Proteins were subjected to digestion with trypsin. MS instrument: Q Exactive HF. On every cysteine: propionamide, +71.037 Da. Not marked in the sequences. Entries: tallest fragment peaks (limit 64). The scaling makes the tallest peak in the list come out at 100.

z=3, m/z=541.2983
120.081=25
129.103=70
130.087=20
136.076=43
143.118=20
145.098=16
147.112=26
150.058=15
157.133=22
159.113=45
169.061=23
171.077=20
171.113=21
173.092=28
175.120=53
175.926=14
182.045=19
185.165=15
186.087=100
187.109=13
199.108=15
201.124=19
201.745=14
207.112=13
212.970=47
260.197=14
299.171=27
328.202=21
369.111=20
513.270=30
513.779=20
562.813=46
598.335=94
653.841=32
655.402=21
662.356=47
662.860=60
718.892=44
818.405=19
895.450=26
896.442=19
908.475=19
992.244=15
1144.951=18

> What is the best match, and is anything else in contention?
#1 GQIQAVASPDNPIRR [0.99]

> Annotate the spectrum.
[(143.118, "int(AV-CO)"), (169.061, "b2-NH3"), (171.113, "int(AV)"), (175.120, "y1"), (186.087, "b2"), (299.171, "b3"), (328.202, "y5++"), (513.270, "y9++"), (562.813, "y10++"), (598.335, "y11++"), (653.841, "y12-NH3++"), (655.402, "y5"), (662.356, "y12++"), (662.860, "y12++ isotope"), (718.892, "y13++")]

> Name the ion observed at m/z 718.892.
What appears at m/z 718.892 is y13++, namely the last 13 residues (IQAVASPDNPIRR), charge 2+.

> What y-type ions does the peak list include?
y1, y5, y9, y10, y11, y12 and y13.

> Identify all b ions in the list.
b2 and b3.